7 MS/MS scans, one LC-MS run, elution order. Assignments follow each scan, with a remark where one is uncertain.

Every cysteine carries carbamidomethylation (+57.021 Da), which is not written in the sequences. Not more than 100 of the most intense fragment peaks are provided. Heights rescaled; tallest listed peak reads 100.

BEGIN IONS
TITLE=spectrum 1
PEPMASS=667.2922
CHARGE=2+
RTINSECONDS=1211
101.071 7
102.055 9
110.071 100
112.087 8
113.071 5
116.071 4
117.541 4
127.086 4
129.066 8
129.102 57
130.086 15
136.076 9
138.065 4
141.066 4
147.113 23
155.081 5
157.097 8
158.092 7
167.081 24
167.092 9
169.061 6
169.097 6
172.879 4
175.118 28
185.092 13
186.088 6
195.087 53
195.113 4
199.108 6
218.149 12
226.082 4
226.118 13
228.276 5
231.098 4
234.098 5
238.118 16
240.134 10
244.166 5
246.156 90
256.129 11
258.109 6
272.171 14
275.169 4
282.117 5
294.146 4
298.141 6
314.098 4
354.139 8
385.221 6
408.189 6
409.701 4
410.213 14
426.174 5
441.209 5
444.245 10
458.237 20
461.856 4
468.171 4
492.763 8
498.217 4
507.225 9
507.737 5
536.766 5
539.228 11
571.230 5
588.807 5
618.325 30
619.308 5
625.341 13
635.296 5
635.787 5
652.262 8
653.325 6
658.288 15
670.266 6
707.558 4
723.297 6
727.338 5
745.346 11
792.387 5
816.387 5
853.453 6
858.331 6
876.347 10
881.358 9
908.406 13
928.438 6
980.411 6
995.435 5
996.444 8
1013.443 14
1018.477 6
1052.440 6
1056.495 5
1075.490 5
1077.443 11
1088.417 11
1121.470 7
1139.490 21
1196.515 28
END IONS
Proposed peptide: HGSGSYGTEPDAR (99%)
Calculated mass: 1332.5695 Da
Measured neutral mass: 1332.570 Da
Residues the ladder does not order: G7-E9, P10-D11
Interpreted peaks: 175.118 y1, 246.156 y2, 458.237 y4, 745.346 y7, 908.406 y8, 995.435 y9, 498.217 y9++, 1139.490 y11, 1196.515 y12, 195.087 b2, 282.117 b3, 426.174 b5, 876.347 b9, 1088.417 b11, 158.092 y1-NH3, 441.209 y4-NH3, 727.338 y7-H2O, 1121.470 y11-H2O, 571.230 b6-H2O, 858.331 b9-H2O, 167.092 a2, 658.288 prec-H2O++, 231.098 internal TE, 102.055 immonium E, 110.071 immonium H, 112.087 immonium R-NH3, 136.076 immonium Y

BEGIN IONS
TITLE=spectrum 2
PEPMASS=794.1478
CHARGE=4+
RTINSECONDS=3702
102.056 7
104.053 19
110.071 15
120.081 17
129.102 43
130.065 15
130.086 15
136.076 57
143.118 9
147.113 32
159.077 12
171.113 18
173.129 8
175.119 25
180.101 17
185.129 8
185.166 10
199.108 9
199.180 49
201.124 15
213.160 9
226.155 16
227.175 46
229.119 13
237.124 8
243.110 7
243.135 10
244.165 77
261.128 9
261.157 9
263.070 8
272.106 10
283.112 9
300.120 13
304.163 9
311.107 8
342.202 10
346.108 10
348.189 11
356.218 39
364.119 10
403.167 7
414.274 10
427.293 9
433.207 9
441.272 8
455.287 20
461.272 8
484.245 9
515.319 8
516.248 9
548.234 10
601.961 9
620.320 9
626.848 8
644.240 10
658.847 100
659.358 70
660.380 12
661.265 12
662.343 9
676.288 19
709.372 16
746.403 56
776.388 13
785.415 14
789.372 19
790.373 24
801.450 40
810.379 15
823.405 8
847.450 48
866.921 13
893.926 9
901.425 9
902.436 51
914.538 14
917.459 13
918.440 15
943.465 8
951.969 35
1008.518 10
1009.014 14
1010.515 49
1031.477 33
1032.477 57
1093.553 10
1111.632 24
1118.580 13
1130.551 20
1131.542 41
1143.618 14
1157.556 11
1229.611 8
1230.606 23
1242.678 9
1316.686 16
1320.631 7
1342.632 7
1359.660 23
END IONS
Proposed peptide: ASMENQPHSKPLPSDIAVIM[Oxidation]YTSGSTGLPK selected as M+1 (99%)
Calculated mass: 3171.5580 Da
Measured neutral mass: 3172.562 Da (M+1 peak)
Residues the ladder does not order: A1-S2, M3-Q6, P7-L12, P13-D15, S23-S25, G27-L28
Interpreted peaks: 147.113 y1, 244.165 y2, 414.274 y4, 515.319 y5, 746.403 y8, 847.450 y9, 1010.515 y10, 1157.556 y11, 159.077 b2, 661.265 b6, 1320.631 b12, 810.379 b15++, 866.921 b16++, 902.436 b17++, 601.961 b17+++, 951.969 b18++, 1008.518 b19++, 129.102 y1-H2O, 130.086 y1-NH3, 226.155 y2-H2O, 1093.553 y11-CH4SO, 272.106 b3-H2O, 644.240 b6-NH3, 893.926 b17-NH3++, 943.465 b18-NH3++, 300.120 internal PSD, 660.380 internal PHSKPL, 102.056 immonium E, 104.053 immonium M, 110.071 immonium H, 136.076 immonium Y, 1009.014 b19++ M+1

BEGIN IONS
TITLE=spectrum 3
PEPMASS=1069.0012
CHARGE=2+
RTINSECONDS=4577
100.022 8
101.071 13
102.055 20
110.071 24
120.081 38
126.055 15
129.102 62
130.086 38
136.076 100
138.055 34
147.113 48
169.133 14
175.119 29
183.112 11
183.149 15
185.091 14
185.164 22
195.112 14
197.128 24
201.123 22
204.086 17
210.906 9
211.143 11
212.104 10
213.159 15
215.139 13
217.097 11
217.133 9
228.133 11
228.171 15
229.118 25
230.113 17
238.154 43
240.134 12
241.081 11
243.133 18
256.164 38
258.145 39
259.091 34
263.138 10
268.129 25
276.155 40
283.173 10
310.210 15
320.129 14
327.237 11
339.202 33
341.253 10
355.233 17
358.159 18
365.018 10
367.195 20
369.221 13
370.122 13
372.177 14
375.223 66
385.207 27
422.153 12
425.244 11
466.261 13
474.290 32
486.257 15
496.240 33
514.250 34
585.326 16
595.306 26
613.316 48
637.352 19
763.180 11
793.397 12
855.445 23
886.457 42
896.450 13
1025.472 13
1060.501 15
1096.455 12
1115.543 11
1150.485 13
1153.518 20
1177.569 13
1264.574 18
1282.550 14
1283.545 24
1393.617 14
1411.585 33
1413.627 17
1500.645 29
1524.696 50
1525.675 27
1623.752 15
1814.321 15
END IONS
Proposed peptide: [Formyl]-KVEEVLEEEEEEYVVEK (50%); or K[Formyl]VEEVLEEEEEEYVVEK (10%)
The peaks do not settle the modification site.
Measured neutral mass: 2135.988 Da
Interpreted peaks, assuming the first: 147.113 y1, 276.155 y2, 375.223 y3, 474.290 y4, 637.352 y5, 1153.518 y9, 1282.550 y10, 1411.585 y11, 1524.696 y12, 1623.752 y13, 256.164 b2, 385.207 b3, 514.250 b4, 613.316 b5, 855.445 b7, 1500.645 b12, 130.086 y1-NH3, 258.145 y2-H2O, 1264.574 y10-H2O, 1393.617 y11-H2O, 238.154 b2-H2O, 367.195 b3-H2O, 496.240 b4-H2O, 595.306 b5-H2O, 129.102 a1, 228.171 a2, 486.257 a4, 585.326 a5, 1060.501 prec-NH3++, 185.164 internal VL-CO, 201.123 internal VE-CO, 213.159 internal VL, 215.139 internal LE-CO, 229.118 internal VE, 241.081 internal EE-H2O, 243.133 internal LE, 259.091 internal EE, 263.138 internal YV, 358.159 internal VEE, 372.177 internal LEE, 422.153 internal EEY, 102.055 immonium E, 136.076 immonium Y

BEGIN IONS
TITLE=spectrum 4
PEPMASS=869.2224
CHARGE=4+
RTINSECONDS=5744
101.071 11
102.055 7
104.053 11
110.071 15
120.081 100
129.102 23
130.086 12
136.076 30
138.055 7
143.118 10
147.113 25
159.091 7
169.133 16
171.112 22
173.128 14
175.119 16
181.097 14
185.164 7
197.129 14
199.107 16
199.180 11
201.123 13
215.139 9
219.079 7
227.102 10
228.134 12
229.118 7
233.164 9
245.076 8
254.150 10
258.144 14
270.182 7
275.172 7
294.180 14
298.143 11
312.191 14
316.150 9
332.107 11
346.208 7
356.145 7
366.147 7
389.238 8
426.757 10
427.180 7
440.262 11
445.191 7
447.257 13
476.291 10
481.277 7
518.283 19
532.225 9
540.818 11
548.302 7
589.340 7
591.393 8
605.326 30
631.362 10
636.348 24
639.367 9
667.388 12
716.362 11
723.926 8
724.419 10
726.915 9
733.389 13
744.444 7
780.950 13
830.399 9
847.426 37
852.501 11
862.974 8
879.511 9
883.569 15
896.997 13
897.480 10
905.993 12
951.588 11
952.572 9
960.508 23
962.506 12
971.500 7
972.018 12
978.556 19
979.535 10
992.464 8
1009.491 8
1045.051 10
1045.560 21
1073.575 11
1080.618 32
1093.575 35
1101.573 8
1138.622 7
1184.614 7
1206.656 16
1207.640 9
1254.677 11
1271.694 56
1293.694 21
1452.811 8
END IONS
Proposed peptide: KLHLVNFVEPVGLNYSMFIPTLLNQGTTAQK selected as M+1 (98%)
Calculated mass: 3471.8588 Da
Measured neutral mass: 3472.860 Da (M+1 peak)
Residues the ladder does not order: K1-V5, N6-F7, V11-G12, Y15-S16, P20-L22
Interpreted peaks: 147.113 y1, 275.172 y2, 346.208 y3, 447.257 y4, 548.302 y5, 605.326 y6, 733.389 y7, 847.426 y8, 960.508 y9, 1271.694 y12, 636.348 y12++, 591.393 b5, 852.501 b7, 426.757 b7++, 951.588 b8, 476.291 b8++, 1080.618 b9, 540.818 b9++, 589.340 b10++, 667.388 b12++, 723.926 b13++, 780.950 b14++, 905.993 b16++, 971.500 b17++, 1045.051 b18++, 129.102 y1-H2O, 130.086 y1-NH3, 258.144 y2-NH3, 716.362 y7-NH3, 830.399 y8-NH3, 1254.677 y12-NH3, 896.997 b16-H2O++, 897.480 b16-NH3++, 962.506 b17-H2O++, 143.118 internal GL-CO, 169.133 internal PV-CO, 171.112 internal GL, 181.097 internal PT-H2O, 197.129 internal PV, 199.107 internal PT, 201.123 internal VE-CO, 215.139 internal TL, 219.079 internal SM, 227.102 internal EP, 228.134 internal LN, 229.118 internal VE, 254.150 internal PVG, 270.182 internal VGL, 294.180 internal IPT-H2O, 312.191 internal IPT, 366.147 internal SMF, 481.277 internal PVGLN, 101.071 immonium Q, 102.055 immonium E, 104.053 immonium M, 110.071 immonium H, 120.081 immonium F, 136.076 immonium Y, 1045.560 b18++ M+1

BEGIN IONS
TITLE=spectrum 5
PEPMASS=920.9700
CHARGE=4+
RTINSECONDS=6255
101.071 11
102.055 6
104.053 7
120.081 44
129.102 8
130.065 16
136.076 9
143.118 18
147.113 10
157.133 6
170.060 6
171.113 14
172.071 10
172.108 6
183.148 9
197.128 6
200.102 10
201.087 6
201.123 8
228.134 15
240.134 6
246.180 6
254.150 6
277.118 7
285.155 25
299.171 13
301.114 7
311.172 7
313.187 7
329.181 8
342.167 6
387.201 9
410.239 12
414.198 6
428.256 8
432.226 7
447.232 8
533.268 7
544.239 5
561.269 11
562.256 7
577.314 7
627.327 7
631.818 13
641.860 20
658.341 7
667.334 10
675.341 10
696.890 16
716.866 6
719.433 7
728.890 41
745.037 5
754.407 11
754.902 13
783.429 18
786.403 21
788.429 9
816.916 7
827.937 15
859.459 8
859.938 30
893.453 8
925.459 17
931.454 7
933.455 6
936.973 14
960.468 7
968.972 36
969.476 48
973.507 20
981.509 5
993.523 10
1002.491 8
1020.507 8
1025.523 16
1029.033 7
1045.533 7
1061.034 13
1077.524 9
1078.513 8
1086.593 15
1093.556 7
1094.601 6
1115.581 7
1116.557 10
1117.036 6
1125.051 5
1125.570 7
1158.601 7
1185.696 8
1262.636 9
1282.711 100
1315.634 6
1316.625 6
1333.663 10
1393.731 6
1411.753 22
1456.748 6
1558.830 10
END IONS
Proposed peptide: GIGTVTFEQSIEAVQAISMFN[Deamidated]GQLLFDRPM[Oxidation]HVK (98%)
Calculated mass: 3679.8378 Da
Measured neutral mass: 3679.851 Da
Residues the ladder does not order: G1-I2, T6-F7, E8-S10, I11-E12, G22-L24, F26-D27, P29-H31
Interpreted peaks: 147.113 y1, 246.180 y2, 627.327 y5, 783.429 y6, 1045.533 y8, 1158.601 y9, 728.890 y12++, 786.403 y13++, 859.938 y14++, 925.459 y15++, 968.972 y16++, 1025.523 y17++, 1061.034 y18++, 1125.051 y19++, 1002.491 y26+++, 171.113 b2, 228.134 b3, 329.181 b4, 428.256 b5, 1020.507 b10, 1262.636 b12, 1333.663 b13, 129.102 y1-H2O, 719.433 y6-CH4SO, 696.890 y12-CH4SO++, 754.407 y13-CH4SO++, 827.937 y14-CH4SO++, 893.453 y15-CH4SO++, 936.973 y16-CH4SO++, 960.468 y16-NH3++, 1029.033 y18-CH4SO++, 311.172 b4-H2O, 410.239 b5-H2O, 1115.581 b11-H2O, 1116.557 b11-NH3, 1316.625 b13-NH3, 143.118 a2, 299.171 internal AVQ, 301.114 internal N[Deamidated]GQ, 313.187 internal QAI, 414.198 internal N[Deamidated]GQL, 101.071 immonium Q, 102.055 immonium E, 104.053 immonium M, 120.081 immonium F, 754.902 y13-CH4SO++ M+1, 969.476 y16++ M+1

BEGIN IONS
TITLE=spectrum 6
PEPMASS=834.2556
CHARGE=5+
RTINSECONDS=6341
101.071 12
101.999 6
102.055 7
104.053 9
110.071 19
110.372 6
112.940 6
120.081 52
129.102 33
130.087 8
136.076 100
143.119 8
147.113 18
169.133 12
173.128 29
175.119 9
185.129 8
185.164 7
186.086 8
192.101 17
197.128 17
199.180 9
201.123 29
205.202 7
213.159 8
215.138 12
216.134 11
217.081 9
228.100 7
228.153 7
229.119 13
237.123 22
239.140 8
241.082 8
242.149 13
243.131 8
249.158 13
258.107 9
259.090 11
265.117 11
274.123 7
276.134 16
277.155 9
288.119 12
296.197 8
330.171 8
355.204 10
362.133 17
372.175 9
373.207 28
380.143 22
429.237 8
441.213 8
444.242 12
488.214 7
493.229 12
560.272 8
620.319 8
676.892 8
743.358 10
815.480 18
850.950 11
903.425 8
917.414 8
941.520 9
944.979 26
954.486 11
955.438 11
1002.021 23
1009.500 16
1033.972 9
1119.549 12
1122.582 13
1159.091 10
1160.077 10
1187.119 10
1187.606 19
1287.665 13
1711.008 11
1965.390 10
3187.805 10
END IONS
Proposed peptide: YTDLVTVSKPVIYISIEEIISTHSLLLEHQDAIAPEK selected as M+2 (80%); or YTDLVTVSKPVIYISIEEIISTHSLLLEHQ[Deamidated]DAIAPEK selected as M+1 (10%)
A deamidated peptide is hard to tell from a heavier isotope of the unmodified one.
Measured neutral mass: 4166.242 Da (M+2 peak)
Interpreted peaks, assuming the first: 147.113 y1, 373.207 y3, 444.242 y4, 850.950 y15++, 944.979 y17++, 1122.582 y20++, 1187.119 y21++, 265.117 b2, 380.143 b3, 493.229 b4, 129.102 y1-H2O, 130.087 y1-NH3, 1119.549 y10-H2O, 560.272 y10-H2O++, 362.133 b3-H2O, 237.123 a2, 372.175 internal IEE, 101.071 immonium Q, 102.055 immonium E, 110.071 immonium H, 136.076 immonium Y

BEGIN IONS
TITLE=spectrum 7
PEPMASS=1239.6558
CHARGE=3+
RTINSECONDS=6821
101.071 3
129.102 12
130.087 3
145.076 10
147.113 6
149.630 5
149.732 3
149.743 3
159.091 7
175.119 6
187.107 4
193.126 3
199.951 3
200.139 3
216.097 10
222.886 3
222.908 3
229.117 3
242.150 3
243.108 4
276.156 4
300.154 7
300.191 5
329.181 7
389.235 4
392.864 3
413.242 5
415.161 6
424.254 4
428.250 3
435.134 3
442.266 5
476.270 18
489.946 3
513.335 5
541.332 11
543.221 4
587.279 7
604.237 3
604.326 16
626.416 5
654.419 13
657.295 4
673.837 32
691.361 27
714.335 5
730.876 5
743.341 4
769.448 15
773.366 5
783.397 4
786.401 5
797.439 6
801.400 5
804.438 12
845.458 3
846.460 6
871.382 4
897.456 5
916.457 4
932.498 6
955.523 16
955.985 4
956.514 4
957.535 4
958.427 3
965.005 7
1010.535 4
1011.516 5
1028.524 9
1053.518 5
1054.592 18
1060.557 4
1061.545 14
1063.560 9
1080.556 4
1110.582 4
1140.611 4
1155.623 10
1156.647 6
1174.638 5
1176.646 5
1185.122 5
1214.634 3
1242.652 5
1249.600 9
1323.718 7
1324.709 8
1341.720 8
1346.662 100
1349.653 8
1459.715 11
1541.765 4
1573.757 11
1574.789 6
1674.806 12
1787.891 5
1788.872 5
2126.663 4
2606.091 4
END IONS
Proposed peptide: KIDALLDWVTSVGSSGGQLLTNLPGMEQLSGASLEK selected as M+2 (95%)
Calculated mass: 3713.9186 Da
Measured neutral mass: 3715.946 Da (M+2 peak)
Residues the ladder does not order: K1-A4, G13-L19, T21-L23, G25-M26, G31-A32
Interpreted peaks: 147.113 y1, 276.156 y2, 389.235 y3, 476.270 y4, 604.326 y6, 691.361 y7, 804.438 y8, 932.498 y9, 1061.545 y10, 1249.600 y12, 1346.662 y13, 673.837 y13++, 1674.806 y16, 1787.891 y17, 428.250 b4, 541.332 b5, 654.419 b6, 769.448 b7, 955.523 b8, 1054.592 b9, 1155.623 b10, 1242.652 b11, 1341.720 b12, 1185.122 b23++, 129.102 y1-H2O, 130.087 y1-NH3, 1063.560 y21-NH3++, 1323.718 b12-H2O, 1324.709 b12-NH3, 955.985 b19-NH3++, 1176.646 b23-NH3++, 513.335 a5, 187.107 internal SV, 216.097 internal TN, 229.117 internal ID, 242.150 internal QL, 243.108 internal GGQ, 300.154 internal IDA, 329.181 internal LTN, 415.161 internal PGME, 442.266 internal LLTN, 543.221 internal PGMEQ, 101.071 immonium Q, 159.091 immonium W

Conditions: The sample was sourced from Homo sapiens. Sample details: strain: VCaP; material: prostate cancer cell line. Cleaved with trypsin. Acquisition details: instrument Q Exactive Plus, fragmentation HCD.